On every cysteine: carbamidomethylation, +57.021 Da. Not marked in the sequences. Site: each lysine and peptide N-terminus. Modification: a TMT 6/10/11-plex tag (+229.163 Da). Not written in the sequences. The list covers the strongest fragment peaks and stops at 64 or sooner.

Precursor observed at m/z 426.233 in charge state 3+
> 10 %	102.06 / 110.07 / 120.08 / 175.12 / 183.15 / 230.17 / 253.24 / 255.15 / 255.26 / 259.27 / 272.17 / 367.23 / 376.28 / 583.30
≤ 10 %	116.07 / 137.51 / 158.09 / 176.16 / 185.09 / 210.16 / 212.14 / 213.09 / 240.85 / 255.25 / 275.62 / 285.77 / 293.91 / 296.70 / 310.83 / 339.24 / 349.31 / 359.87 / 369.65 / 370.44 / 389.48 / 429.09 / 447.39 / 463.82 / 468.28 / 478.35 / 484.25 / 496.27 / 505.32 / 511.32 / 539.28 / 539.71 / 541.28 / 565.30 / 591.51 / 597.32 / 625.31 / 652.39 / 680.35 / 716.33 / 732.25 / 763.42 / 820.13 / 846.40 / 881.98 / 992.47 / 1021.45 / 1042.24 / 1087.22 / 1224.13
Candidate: HTDPIPDPR
Confidence in the match: near certain, 99%
Modified residues: only the fixed ones
Calculated mass: 1275.6774 Da
Cleavages seen: 7 of 8
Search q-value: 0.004
From protein: Calcium-transporting ATPase (MGAL_10B034809, A0A8B6G4E0)
Protein positions: 190-198
Protein's organism: Mytilus galloprovincialis
Observed mass: 1275.677 Da
Order not shown by the fragments: P6-D7
Identified fragments: 110.07 = immonium H | 158.09 = y1-NH3 | 175.12 = y1 | 185.09 = int. DP-CO | 213.09 = int. DP | 230.17 = tag ion | 255.15 = y2-NH3 | 272.17 = y2 | 339.24 = a1 | 367.23 = b1 | 468.28 = b2 | 484.25 = y4 | 565.30 = b3-H2O | 583.30 = b3 | 680.35 = b4

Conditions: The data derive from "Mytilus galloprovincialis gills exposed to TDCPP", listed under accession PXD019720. This sample is of Mytilus galloprovincialis origin. Sample details: run type: fraction series; material: gills; mixed conditions: control, solvent control (acetone) and TDCPP 10 µg/L at 7 and 28 days; extract: high pH reversed-phase peptide fraction; fraction: fraction 1. The peptides result from digestion with trypsin. The measurements were made on LTQ Orbitrap Elite.